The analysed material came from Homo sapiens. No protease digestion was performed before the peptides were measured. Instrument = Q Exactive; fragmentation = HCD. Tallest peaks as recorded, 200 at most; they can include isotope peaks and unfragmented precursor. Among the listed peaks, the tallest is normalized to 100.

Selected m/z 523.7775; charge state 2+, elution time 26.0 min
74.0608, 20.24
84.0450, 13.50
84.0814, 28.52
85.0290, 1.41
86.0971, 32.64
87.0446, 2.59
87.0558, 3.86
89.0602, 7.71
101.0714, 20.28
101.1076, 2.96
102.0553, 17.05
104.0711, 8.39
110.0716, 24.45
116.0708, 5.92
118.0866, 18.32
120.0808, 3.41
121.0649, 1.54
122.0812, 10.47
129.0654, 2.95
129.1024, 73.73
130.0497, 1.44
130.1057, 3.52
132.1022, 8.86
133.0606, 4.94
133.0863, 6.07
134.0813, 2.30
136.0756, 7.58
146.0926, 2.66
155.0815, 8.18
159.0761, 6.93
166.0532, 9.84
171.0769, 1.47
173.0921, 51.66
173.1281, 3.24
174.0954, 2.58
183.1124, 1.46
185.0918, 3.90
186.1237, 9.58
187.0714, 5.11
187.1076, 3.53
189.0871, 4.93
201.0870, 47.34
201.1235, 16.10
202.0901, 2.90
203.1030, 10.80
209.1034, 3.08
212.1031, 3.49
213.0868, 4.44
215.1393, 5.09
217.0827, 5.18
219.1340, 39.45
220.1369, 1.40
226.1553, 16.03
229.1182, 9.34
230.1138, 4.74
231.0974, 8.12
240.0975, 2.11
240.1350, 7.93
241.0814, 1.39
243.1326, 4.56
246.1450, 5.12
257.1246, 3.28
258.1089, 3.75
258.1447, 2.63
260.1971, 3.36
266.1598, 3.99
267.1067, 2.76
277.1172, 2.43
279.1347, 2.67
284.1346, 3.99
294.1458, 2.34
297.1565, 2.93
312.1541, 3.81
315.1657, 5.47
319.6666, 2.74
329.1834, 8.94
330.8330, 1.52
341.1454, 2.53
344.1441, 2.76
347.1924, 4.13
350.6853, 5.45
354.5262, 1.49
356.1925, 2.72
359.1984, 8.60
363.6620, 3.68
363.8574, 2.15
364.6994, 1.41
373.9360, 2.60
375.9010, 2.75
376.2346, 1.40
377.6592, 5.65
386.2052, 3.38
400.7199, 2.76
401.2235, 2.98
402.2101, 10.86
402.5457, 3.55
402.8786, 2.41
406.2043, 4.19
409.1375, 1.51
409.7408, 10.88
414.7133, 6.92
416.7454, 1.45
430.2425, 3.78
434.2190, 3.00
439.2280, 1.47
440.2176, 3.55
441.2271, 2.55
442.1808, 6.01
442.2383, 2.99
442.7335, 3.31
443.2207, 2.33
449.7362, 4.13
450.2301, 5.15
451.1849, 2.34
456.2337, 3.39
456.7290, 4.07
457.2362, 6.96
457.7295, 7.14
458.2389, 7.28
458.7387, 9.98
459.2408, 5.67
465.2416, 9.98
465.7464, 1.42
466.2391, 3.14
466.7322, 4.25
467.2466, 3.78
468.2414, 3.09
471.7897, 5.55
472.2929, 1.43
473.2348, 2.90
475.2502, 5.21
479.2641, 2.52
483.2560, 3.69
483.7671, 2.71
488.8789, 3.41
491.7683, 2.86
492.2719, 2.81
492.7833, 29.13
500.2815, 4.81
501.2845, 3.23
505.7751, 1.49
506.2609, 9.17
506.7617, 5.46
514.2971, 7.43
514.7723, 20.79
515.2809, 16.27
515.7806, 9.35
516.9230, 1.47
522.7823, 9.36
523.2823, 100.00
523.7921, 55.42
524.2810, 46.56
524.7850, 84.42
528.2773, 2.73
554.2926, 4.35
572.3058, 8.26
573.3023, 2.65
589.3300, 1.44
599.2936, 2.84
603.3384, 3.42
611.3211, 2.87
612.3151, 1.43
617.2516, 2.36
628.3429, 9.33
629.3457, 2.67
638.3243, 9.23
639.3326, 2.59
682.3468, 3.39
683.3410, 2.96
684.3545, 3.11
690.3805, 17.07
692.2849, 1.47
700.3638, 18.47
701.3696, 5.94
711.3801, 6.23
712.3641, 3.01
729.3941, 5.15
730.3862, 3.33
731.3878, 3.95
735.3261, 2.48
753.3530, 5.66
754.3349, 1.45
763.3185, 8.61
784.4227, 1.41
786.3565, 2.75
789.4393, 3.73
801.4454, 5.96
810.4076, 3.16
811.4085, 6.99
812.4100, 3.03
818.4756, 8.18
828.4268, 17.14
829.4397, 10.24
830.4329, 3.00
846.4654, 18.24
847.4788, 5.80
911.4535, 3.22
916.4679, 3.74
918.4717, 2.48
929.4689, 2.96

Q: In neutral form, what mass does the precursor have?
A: A neutral mass of 1045.540 Da follows from (m/z − 1.00728) × 2.

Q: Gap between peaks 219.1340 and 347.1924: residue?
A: Observed 128.0584, residue mass 128.0586, matched to glutamine (Q).

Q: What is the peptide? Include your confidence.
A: {"AEGKSVQQTV": 0.99}

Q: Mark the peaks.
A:
173.0921: a2
201.0870: b2
219.1340: y2
84.0814: Imm-K-17
514.7723: prec-18(2+)
101.0714: Imm-Q
74.0608: Imm-T
700.3638: b7
118.0866: y1
846.4654: y8
828.4268: b8
102.0553: Imm-E
201.1235: y2-18
84.0450: Imm-E-18
465.2416: b9(2+)
329.1834: y3-18
572.3058: b6
457.2362: y4-18
414.7133: b8(2+)
701.3696: b7 isotope
315.1657: internal EGK
350.6853: b7(2+)
475.2502: y4
230.1138: a3
554.2926: b6-18
406.2043: b8-17(2+)
347.1924: y3
456.7290: b9-17(2+)
258.1089: b3
789.4393: y7
456.2337: b9-18(2+)
682.3468: b7-18
386.2052: b4
911.4535: b9-18
810.4076: b8-18
683.3410: b7-17
101.1076: Imm-K
929.4689: b9
297.1565: internal EGK-18
202.0901: b2 isotope
473.2348: b5
356.1925: internal VQQ
174.0954: a2 isotope
240.0975: b3-18
465.7464: b9(2+) isotope
220.1369: y2 isotope

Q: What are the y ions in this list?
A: y1, y2, y3, y4, y7 and y8.

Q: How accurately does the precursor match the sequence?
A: Theoretical m/z = 523.7775, thus error = +0.1 ppm.